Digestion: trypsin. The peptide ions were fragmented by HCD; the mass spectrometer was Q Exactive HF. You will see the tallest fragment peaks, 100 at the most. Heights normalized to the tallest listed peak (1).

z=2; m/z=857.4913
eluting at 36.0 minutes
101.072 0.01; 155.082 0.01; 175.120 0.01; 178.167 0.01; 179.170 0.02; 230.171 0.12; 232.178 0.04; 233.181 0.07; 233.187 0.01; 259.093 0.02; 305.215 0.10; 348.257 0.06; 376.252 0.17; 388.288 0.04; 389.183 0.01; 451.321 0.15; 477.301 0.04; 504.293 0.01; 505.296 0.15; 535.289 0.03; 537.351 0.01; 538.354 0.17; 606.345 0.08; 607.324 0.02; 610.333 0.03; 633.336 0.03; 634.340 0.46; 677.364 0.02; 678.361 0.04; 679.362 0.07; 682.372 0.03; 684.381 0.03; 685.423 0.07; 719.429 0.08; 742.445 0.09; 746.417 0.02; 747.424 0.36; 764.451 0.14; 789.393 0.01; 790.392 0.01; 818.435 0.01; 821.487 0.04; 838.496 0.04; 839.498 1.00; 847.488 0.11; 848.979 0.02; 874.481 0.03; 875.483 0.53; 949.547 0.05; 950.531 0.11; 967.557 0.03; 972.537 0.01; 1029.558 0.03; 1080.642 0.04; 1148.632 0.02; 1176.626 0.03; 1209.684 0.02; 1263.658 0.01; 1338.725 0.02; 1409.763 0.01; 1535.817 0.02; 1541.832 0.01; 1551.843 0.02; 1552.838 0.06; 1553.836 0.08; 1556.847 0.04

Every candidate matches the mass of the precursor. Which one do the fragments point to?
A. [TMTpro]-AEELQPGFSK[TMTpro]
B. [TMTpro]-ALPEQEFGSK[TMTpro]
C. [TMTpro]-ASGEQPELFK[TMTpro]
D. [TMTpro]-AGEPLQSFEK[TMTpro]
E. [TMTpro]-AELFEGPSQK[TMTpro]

Candidate A, [TMTpro]-AEELQPGFSK[TMTpro].

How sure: very strong, 99%
Labelled peaks: 101.072 is Q immonium | 155.082 is internal PG | 259.093 is internal EE | 305.215 is tag ion | 348.257 is a1 | 376.252 is b1 | 389.183 is internal PGFS | 451.321 is y1 | 477.301 is a2 | 505.296 is b2 | 538.354 is y2 | 606.345 is a3 | 634.340 is b3 | 685.423 is y3 | 719.429 is a4 | 742.445 is y4 | 747.424 is b4 | 821.487 is y5-H2O | 839.498 is y5 | 847.488 is a5 | 848.979 is parent-NH3++ | 875.483 is b5 | 949.547 is y6-H2O | 950.531 is y6-NH3 | 967.557 is y6 | 972.537 is b6 | 1029.558 is b7 | 1080.642 is y7 | 1148.632 is a8 | 1176.626 is b8 | 1209.684 is y8 | 1263.658 is b9 | 1338.725 is y9